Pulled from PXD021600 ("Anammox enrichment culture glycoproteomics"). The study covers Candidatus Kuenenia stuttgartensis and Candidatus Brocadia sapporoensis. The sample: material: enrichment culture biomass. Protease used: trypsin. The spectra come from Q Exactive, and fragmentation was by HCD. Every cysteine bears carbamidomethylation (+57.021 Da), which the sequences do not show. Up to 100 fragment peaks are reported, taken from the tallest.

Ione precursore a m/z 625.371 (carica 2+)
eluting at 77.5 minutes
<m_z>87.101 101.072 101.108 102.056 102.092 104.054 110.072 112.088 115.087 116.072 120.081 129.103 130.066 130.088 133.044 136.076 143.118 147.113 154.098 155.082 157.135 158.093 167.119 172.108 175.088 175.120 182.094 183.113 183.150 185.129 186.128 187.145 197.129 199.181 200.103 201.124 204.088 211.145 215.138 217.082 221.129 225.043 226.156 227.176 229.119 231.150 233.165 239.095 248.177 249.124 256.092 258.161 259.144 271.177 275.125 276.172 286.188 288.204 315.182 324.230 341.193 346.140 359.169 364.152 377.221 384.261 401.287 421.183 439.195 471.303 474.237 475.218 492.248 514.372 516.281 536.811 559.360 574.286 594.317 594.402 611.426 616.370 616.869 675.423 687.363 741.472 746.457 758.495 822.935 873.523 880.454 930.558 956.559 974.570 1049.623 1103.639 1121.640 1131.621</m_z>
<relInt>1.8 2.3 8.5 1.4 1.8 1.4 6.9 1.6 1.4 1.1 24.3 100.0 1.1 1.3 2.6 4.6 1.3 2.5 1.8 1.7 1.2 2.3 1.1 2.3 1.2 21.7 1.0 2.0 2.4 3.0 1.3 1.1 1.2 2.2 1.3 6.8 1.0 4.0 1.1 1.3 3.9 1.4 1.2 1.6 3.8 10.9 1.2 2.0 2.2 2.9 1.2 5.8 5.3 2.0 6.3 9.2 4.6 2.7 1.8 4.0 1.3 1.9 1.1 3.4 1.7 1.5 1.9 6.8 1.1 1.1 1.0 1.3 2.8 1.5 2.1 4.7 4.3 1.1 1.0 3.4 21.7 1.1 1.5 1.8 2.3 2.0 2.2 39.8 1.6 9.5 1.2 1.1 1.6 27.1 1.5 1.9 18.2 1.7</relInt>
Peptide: KFTDFPLLIR
Estimated confidence: confident
Mods: none
Elemental formula: C61H96N14O14
Bond coverage: 9 of 9
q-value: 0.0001
From protein: Nitrite oxidoreductase subunit A (narG, Q1PZD8)
Protein positions: 379-388
Protein's organism: Kuenenia stuttgartiensis
Explained peaks:
y1	175.120
y2	288.204
y3	401.287
y4	514.372
y5	611.426
y6	758.495
y7	873.523
y8	974.570
y9	1121.640
b2	276.172
b3	377.221
b4	492.248
y1-NH3	158.093
y2-NH3	271.177
y3-NH3	384.261
y5-NH3	594.402
y6-NH3	741.472
y8-H2O	956.559
y9-H2O	1103.639
b2-H2O	258.161
b2-NH3	259.144
b4-H2O	474.237
b4-NH3	475.218
a1	101.108
a2	248.177
prec-H2O²⁺	616.370
PL-CO internal	183.150
LL-CO internal	199.181
PL internal	211.145
TD internal	217.082
FT-CO internal	221.129
LL internal	227.176
FT internal	249.124
PLL internal	324.230
FTD-H2O internal	346.140
FTD internal	364.152
Imm-R-NH3	112.088
Imm-F	120.081
prec-H2O²⁺ 13C	616.869